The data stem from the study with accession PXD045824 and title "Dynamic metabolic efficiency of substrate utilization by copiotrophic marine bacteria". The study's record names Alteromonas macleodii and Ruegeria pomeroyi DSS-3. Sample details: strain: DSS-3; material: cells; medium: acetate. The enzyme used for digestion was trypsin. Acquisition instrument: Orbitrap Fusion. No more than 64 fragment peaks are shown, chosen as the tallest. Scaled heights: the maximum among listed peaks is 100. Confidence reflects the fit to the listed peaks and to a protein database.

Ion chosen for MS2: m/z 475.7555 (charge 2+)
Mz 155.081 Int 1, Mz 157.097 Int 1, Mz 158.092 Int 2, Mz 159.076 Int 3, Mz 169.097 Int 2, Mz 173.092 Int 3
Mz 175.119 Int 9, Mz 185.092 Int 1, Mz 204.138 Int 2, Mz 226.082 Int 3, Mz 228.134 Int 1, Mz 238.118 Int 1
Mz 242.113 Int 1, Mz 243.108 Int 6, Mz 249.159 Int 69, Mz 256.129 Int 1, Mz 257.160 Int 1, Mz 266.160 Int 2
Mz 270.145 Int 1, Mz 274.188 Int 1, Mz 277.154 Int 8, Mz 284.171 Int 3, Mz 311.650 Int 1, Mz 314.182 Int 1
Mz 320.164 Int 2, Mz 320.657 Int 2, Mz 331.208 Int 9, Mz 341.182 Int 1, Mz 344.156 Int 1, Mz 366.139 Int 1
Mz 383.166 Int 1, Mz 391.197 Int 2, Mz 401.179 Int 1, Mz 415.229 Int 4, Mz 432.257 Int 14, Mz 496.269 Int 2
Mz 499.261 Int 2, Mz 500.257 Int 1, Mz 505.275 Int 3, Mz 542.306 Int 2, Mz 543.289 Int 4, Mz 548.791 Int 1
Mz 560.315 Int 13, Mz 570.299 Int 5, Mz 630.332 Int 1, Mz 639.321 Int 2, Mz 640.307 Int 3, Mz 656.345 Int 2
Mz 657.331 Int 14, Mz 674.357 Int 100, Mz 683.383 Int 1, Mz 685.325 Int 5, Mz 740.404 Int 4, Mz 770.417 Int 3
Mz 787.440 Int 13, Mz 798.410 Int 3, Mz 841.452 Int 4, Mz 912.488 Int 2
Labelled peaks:
157.097  internal GV
158.092  y1-NH3
159.076  internal TG
175.119  y1
228.134  internal IN
243.108  internal NQ
249.159  a2
257.160  y2-NH3
274.188  y2
277.154  b2
314.182  y3-NH3
331.208  y3
344.156  internal NQT
391.197  b3
401.179  internal NQTG
415.229  y4-NH3
432.257  y4
542.306  y5-H2O
543.289  y5-NH3
560.315  y5
656.345  y6-H2O
657.331  y6-NH3
674.357  y6
770.417  y7-NH3
787.440  y7
Ranked matches:
* YINQTGVR - high
Formula: C41H67N13O13 | Theoretical neutral mass: 949.4981 Da | Precursor mass error: -1.8 ppm | Share of listed intensity explained: 80% | From protein: Sporulation related protein (SPO2925, Q5LPC3) | Protein positions: 205-212 | Taxon: Ruegeria pomeroyi | Residues whose order the peaks leave open: none
Likely interfering peptide: ATSASPATGLASQHK (3+, m/z 476.25): b2 173.092, y2 284.171, y4 499.261, y5 570.299, y6 683.383, y7 740.404, y8 841.452, y9 912.488